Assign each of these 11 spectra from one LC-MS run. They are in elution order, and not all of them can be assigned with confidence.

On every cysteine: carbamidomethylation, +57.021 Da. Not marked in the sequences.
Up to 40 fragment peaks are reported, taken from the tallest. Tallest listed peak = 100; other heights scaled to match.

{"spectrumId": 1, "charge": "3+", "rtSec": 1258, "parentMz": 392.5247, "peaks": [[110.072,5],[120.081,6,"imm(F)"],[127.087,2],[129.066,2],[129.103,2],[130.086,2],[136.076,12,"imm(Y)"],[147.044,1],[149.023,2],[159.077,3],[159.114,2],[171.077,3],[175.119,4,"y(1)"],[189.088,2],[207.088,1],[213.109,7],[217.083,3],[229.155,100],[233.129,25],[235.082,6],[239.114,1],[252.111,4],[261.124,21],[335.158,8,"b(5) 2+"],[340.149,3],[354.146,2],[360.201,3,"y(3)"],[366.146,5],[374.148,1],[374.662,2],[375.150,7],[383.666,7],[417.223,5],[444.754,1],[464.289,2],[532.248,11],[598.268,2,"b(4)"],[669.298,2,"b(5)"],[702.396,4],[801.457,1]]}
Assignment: YRYDAFGQR (toss-up, 45%) or something else (toss-up, 55%)

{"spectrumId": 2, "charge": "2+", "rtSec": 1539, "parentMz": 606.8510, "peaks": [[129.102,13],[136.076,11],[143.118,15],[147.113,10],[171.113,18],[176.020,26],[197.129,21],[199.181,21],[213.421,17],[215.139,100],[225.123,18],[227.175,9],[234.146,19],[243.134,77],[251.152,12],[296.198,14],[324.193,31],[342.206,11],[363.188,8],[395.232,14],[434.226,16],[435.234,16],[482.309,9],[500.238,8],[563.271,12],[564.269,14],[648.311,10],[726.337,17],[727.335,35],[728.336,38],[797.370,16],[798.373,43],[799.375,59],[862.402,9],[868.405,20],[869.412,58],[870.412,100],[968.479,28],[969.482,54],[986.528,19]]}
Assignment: no confident match
Some peaks fit a peptide that may have been co-isolated: ELVAAYEAESK, 2+, precursor 605.30. Ions: y(1) at 147.113, y(2) at 234.146, b(2) at 243.134, y(3) at 363.188, y(4) at 434.226, y(5) at 563.271, y(7) at 797.370, y(8) at 868.405

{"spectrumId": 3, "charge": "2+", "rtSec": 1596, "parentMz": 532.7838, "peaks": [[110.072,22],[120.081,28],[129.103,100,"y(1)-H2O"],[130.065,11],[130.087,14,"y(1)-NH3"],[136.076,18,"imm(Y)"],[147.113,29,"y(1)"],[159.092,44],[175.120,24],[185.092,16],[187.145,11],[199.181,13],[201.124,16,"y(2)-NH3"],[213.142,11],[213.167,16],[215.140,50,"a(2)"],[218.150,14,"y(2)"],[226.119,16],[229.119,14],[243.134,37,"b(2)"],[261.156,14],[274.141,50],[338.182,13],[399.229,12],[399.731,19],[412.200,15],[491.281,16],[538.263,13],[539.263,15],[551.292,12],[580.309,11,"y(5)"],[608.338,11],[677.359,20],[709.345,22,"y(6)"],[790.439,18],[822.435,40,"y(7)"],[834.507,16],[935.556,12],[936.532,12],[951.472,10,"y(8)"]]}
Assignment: LEIEQAYAK (very likely, 95%)
PTMs: none
Precursor error: -1.8 ppm
Bonds covered: 6 of 8
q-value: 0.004
Taxon: Danio rerio
Order not fixed by the main ion series: Q5-Y7

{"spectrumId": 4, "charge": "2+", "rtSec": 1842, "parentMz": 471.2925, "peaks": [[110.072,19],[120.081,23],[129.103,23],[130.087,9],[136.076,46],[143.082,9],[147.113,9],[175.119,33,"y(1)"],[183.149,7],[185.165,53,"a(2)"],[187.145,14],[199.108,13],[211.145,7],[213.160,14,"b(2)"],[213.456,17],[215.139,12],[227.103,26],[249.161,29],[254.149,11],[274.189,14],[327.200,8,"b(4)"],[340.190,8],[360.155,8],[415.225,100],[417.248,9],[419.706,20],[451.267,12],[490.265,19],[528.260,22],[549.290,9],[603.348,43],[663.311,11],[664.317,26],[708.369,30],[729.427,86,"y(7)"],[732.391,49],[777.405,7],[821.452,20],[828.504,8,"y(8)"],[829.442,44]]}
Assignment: LVGGVLVER (likely, 65%) or something else (long shot, 35%)
Another precursor seems to contribute: IPELSEVR, 2+, precursor 471.77. Ions: b(2) at 211.145, y(2) at 274.189, b(3) at 340.190, y(4) at 490.265, y(5) at 603.348, y(6) at 732.391, y(7) at 829.442

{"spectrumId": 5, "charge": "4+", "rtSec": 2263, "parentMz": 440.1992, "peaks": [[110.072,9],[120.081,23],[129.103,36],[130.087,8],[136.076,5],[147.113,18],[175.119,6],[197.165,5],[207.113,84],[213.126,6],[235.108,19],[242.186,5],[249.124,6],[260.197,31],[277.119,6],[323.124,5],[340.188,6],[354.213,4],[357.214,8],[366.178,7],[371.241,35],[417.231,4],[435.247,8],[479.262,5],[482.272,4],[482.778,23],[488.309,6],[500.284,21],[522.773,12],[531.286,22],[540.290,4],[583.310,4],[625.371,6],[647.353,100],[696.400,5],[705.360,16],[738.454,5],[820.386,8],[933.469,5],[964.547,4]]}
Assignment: none found
Some peaks fit a peptide that may have been co-isolated: KLDPELHLDIK, 3+, precursor 440.92. Ions: y(1) at 147.113, b(2) at 242.186, y(2) at 260.197, b(3) at 357.214, y(4) at 488.309, b(5) at 583.310, y(5) at 625.371, y(6) at 738.454, y(8) at 964.547

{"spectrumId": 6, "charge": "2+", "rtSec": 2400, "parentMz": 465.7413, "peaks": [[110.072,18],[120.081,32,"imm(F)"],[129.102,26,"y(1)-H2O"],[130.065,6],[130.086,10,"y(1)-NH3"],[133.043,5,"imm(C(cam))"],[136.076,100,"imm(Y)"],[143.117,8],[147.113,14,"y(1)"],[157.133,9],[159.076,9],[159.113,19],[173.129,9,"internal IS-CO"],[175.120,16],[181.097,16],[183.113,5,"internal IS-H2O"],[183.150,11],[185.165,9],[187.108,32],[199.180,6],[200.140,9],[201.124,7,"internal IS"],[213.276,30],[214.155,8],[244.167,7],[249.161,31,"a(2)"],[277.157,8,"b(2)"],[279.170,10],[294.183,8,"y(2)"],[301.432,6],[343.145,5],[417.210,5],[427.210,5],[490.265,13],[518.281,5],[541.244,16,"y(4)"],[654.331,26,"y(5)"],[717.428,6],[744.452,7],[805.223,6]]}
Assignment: YIISCFK (toss-up, 60%) or something else (toss-up, 40%)

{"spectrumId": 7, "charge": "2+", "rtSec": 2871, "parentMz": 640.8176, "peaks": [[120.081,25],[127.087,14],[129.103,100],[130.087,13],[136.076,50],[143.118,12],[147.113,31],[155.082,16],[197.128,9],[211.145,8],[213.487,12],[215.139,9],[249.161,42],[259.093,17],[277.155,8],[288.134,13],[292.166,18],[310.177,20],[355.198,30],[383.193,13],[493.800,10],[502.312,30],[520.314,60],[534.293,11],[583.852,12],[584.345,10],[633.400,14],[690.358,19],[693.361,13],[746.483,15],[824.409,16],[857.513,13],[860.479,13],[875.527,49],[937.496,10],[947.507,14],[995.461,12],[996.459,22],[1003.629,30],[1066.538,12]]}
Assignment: unknown
Some peaks fit a peptide that may have been co-isolated: IYKEILPLYK, 2+, precursor 640.39. Ions: y(1) at 147.113, b(2) at 277.155, y(2) at 310.177, y(4) at 520.314, b(4) at 534.293, y(5) at 633.400, y(6) at 746.483, b(7) at 857.513, y(7) at 875.527

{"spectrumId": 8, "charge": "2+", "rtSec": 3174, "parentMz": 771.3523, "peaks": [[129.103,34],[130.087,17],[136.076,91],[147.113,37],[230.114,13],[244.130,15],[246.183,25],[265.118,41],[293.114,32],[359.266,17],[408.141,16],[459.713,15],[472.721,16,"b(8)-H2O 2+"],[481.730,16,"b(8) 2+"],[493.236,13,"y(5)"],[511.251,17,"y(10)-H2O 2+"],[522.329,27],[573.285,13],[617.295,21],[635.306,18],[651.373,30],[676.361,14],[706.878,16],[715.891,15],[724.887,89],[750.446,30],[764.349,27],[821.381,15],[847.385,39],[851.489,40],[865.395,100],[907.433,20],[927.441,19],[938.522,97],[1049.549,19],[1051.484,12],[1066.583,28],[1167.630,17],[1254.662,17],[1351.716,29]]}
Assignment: DICNMVKTSSGSSR (toss-up, 40%) or something else (toss-up, 60%)

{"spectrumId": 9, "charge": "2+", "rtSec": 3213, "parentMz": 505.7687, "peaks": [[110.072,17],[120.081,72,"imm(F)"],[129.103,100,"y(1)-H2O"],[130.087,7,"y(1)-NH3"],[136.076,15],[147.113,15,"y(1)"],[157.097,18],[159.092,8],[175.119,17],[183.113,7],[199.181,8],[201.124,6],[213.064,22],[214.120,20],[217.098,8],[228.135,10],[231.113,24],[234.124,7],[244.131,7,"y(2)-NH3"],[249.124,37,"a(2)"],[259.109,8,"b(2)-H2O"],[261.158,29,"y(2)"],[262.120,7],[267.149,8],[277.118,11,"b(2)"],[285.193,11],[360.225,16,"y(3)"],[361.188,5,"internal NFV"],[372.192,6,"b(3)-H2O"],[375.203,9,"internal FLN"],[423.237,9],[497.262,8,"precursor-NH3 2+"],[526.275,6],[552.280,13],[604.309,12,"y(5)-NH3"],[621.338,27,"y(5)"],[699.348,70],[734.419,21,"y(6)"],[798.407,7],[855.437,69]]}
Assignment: EFLNFVNK (very likely, 90%)
PTMs: none
Precursor error: -0.4 ppm
Bonds covered: 5 of 7
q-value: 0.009
Taxon: Danio rerio
Order not fixed by the main ion series: E1-F2, N4-F5

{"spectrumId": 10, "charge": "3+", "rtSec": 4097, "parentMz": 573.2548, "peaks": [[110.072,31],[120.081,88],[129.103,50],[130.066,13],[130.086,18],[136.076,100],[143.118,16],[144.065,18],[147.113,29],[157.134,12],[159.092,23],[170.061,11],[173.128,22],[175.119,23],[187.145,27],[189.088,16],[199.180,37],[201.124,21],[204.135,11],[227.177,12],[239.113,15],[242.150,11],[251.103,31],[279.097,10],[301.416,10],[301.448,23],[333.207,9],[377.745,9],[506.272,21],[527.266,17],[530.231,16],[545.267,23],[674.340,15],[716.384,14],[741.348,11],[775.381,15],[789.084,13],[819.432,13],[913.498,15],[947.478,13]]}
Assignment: unknown

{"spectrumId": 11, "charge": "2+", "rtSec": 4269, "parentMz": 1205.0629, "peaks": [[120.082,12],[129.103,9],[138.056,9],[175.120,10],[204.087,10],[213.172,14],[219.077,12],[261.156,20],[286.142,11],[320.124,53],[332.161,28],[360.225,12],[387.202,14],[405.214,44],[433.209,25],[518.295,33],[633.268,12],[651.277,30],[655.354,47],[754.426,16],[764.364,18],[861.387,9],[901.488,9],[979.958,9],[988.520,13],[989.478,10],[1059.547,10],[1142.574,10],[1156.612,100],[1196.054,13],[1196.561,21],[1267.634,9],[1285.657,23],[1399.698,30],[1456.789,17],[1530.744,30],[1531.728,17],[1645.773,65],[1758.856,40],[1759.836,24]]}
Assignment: unassigned

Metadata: The specimen is from Danio rerio. Recorded for this sample: material: gastrointestinal tract. The digest was prepared with trypsin. Fragment spectra were generated by HCD and measured on Q Exactive HF.